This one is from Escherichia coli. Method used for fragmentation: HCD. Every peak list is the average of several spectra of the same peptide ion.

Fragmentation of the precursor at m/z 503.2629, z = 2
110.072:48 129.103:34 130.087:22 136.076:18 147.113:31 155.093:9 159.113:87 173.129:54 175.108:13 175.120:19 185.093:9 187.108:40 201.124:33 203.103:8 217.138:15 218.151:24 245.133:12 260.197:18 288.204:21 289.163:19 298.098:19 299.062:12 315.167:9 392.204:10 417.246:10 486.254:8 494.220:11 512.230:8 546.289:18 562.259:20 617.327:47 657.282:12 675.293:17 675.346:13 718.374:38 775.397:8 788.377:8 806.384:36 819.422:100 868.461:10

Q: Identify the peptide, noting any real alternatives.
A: HC[Carbamidomethyl]LTYIAK, probability 99%

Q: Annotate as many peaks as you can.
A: 110.072 = immonium H | 129.103 = y1-H2O | 130.087 = y1-NH3 | 136.076 = immonium Y | 147.113 = y1 | 201.124 = y2-NH3 | 218.151 = y2 | 298.098 = b2 | 494.220 = b4-H2O | 512.230 = b4 | 657.282 = b5-H2O | 675.293 = b5 | 788.377 = b6 | 868.461 = y7